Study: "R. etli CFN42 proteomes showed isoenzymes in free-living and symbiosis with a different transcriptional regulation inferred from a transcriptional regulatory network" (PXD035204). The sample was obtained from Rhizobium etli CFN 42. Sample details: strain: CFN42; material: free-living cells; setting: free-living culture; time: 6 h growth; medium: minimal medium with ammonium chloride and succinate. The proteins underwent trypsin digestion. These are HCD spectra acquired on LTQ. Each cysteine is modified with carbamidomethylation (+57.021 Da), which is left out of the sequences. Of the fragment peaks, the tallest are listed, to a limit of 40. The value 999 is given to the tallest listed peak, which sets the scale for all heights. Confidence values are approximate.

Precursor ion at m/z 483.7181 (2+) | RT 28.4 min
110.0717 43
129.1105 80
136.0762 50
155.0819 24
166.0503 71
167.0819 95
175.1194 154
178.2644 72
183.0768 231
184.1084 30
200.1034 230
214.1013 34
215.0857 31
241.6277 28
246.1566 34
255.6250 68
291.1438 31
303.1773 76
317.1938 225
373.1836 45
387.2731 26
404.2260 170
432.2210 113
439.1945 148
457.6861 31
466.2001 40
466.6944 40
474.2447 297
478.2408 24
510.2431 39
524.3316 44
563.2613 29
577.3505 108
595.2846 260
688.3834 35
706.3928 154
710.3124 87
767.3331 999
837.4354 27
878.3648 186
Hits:
1) AQGDYDAAR - high
Monoisotopic mass: 965.4203 Da
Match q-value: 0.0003
Source protein: Probable oxidoreductase protein, short-chain-dehydrogenase (SDR) superfamily (RHE_PE00431, Q2JZW7)
Precursor neutral mass: 965.422 Da
Order not fixed by the main ion series: A1-Q2
Assignments: 175.1194 -> y1, 246.1566 -> y2, 317.1938 -> y3, 432.2210 -> y4, 595.2846 -> y5, 710.3124 -> y6, 767.3331 -> y7, 200.1034 -> b2, 878.3648 -> y8-NH3, 439.1945 -> y8-H2O++, 183.0768 -> b2-NH3, 136.0762 -> Y immonium
Probable second peptide in the scan: RTDHAETDHLVR/3 at m/z 483.91, with 373.1836 -> b3, 387.2731 -> y3, 510.2431 -> b4, 524.3316 -> y4